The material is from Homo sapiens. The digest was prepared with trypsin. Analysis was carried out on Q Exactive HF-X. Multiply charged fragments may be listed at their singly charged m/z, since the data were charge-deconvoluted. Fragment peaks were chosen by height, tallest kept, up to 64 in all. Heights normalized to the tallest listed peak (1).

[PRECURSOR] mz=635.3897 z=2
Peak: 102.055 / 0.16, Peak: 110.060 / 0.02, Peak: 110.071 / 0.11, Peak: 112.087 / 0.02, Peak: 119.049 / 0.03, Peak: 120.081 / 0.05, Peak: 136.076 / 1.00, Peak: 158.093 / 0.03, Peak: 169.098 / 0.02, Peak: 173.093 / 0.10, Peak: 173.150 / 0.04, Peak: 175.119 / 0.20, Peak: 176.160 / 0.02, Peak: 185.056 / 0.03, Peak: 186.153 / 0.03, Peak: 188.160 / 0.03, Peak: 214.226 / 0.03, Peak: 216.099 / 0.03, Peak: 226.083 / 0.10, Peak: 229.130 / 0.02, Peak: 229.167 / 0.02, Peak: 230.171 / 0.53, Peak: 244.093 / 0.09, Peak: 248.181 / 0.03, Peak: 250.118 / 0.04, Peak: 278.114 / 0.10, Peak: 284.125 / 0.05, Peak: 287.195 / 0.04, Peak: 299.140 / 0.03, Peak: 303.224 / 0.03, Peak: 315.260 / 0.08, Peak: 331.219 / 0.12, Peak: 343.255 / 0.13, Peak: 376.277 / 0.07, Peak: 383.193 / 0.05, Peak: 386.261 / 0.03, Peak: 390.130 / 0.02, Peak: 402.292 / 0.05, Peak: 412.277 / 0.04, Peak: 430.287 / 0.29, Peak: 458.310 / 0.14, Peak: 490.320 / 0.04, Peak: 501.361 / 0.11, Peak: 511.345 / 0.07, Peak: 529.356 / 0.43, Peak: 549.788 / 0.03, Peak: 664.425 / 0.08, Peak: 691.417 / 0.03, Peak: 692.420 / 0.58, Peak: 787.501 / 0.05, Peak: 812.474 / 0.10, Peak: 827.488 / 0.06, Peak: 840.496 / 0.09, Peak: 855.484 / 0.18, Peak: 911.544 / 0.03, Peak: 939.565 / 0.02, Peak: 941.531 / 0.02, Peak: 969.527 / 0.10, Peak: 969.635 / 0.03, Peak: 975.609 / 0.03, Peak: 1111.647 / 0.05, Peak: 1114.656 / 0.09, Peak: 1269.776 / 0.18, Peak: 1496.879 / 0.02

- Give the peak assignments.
  y1+ +R (175.119), y4+ +VLA (458.310), y8+ (840.496), y9+ +V (939.565), b1+ +[TMT6plex]-T (331.219), b2+ +V (430.287), b6+ (812.474), b7+ +V (911.544), y1-NH3+ (158.093), y2-NH3+ (229.130), b2-H2O+ (412.277), a1+ (303.224), a2+ (402.292), p+ (1269.776), imm(R-NH3) (112.087), whole tag (230.171)

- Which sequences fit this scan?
  [TMT6plex]-TVPVADVLAR
ID confidence: 0.95
Runners-up: [TMT6plex]-TVVPADVLAR (confidence 0.05)
These differ by one swap of neighbours.

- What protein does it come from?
  Protein FAM83G (FAM83G, A6ND36), residues 509 to 518.

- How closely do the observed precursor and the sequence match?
  The calculated m/z is 635.3900, so the error is -0.5 ppm.